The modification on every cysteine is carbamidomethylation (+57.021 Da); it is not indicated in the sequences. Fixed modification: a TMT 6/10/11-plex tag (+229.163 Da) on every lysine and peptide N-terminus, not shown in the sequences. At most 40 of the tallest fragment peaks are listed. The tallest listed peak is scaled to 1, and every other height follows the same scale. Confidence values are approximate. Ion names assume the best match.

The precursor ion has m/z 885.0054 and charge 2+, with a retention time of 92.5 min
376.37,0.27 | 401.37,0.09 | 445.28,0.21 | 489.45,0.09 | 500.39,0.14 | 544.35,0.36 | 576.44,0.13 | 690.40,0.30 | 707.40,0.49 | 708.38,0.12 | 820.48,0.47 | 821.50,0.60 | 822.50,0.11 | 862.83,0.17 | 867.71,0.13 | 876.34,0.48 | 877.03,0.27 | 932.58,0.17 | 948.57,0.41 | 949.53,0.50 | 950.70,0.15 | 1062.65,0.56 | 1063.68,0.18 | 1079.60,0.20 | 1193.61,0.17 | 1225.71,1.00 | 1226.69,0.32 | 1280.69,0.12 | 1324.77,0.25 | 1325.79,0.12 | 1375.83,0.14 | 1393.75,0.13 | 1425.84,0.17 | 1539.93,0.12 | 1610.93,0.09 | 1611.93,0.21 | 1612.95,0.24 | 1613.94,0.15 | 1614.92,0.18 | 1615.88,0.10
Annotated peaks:
m/z 376.37: y1+
m/z 489.45: y2+
m/z 544.35: b3+
m/z 576.44: y3+
m/z 690.40: y4+ or b4-NH3+
m/z 707.40: b4+
m/z 708.38: b4+ isotope
m/z 820.48: b5+
m/z 821.50: y5+
m/z 822.50: y5+ isotope
m/z 876.34: precursor-H2O++
m/z 932.58: y6-NH3+
m/z 948.57: b6+
m/z 949.53: y6+
m/z 950.70: y6+ isotope
m/z 1062.65: y7+
m/z 1063.68: y7+ isotope
m/z 1079.60: b7+
m/z 1193.61: b8+
m/z 1225.71: y8+
m/z 1226.69: y8+ isotope
m/z 1280.69: b9+
m/z 1375.83: b10-H2O+
m/z 1393.75: b10+
m/z 1425.84: y10+
Sequence: NSLYLQMNSLK (prob. 99%)
Modifications: only the fixed ones | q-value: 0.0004 | From protein: Immunoglobulin heavy variable 3-72 (IGHV3-72, A0A0B4J1Y9) | Residues: 98-108 | Protein's organism: Homo sapiens | Measured neutral mass: 1767.996 Da

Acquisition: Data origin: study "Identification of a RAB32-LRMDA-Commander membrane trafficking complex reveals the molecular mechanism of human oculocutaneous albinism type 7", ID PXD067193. Sample from Homo sapiens. Recorded for this sample: material: GFP-trap pulldown from cultured cells; treatment: GFP-trap pull-down; method: TMT 10plex, high-pH fractionated, SPS-MS3, Proteome Discoverer result file. The proteins were cleaved with trypsin. The technique used to fragment the peptides was CID. Fragment masses are of low resolution, good to about 0.5 m/z.